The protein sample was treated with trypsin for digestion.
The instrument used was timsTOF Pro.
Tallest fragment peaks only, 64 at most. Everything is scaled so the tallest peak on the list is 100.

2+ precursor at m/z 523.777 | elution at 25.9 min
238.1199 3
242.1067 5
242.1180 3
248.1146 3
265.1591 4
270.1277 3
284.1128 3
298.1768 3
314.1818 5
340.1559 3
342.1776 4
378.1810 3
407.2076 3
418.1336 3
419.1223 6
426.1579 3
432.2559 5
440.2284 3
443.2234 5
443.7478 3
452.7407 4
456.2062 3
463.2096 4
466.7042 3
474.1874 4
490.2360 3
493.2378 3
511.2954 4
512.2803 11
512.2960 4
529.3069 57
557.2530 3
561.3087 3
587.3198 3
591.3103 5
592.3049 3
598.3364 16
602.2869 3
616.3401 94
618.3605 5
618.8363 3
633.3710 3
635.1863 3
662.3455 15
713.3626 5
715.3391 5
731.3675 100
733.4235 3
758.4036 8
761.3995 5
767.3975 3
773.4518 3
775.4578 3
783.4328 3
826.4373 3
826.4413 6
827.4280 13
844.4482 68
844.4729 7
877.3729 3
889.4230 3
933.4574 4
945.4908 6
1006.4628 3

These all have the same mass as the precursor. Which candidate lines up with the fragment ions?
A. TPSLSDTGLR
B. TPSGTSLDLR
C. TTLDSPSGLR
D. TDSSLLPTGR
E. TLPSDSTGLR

The answer is TTLDSPSGLR, option C. Match counts for b and y ions: 2 for A, 1 for B, 7 for C, 1 for D and 1 for E.

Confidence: very high, 99%
Fragment ions: y5++ = 265.1591, b3-H2O = 298.1768, y4 = 432.2559, y5-H2O = 511.2954, y5-NH3 = 512.2803, y5 = 529.3069, y6-H2O = 598.3364, y6 = 616.3401, y7-H2O = 713.3626, y7 = 731.3675, y8-H2O = 826.4413, y8-NH3 = 827.4280, y8 = 844.4482, y9 = 945.4908